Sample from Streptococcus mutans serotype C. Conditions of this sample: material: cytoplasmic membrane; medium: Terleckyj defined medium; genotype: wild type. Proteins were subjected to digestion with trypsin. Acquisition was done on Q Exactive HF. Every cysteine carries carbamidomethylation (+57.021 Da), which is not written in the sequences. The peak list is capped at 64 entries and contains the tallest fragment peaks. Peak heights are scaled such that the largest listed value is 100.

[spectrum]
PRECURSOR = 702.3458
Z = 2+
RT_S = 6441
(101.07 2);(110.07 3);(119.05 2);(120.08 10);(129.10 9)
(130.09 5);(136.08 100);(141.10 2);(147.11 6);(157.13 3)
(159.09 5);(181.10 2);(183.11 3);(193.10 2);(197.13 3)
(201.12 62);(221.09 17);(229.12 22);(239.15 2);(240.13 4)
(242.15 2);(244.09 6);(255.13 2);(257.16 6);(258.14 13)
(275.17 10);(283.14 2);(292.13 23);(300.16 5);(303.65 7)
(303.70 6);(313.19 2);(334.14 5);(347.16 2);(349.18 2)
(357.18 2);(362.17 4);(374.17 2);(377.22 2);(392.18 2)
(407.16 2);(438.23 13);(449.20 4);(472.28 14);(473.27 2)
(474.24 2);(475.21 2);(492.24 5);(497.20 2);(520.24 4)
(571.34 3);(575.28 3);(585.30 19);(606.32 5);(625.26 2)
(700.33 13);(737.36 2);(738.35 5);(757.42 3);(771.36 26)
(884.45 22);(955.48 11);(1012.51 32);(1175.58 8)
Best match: DLYGALADFYQK (prob. 0.99)
PTMs: none
Calculated monoisotopic mass: 1402.6769 Da
Precursor error: +0.1 ppm
Cleavages seen: 10 of 11
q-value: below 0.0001
Source protein: Cysteine hydrolase (IGS65_009325, A0AAX1K2K7)
Protein's organism: Streptococcus mutans
Stretches of unproven order: D1-L2
Matched peaks: {"147.11": "y1+", "275.17": "y2+", "438.23": "y3+", "585.30": "y4+", "700.33": "y5+", "771.36": "y6+", "884.45": "y7+", "955.48": "y8+", "1012.51": "y9+", "1175.58": "y10+", "229.12": "b2+", "392.18": "b3+", "449.20": "b4+", "520.24": "b5+", "129.10": "y1-H2O+", "130.09": "y1-NH3+", "257.16": "y2-H2O+", "258.14": "y2-NH3+", "374.17": "b3-H2O+", "201.12": "a2+", "492.24": "a5+", "193.10": "int. YG-CO", "221.09": "int. YG", "242.15": "int. GAL", "292.13": "int. YQ", "300.16": "int. LAD", "313.19": "int. GALA", "334.14": "int. ADF", "497.20": "int. ADFY", "101.07": "Imm-Q", "120.08": "Imm-F", "136.08": "Imm-Y"}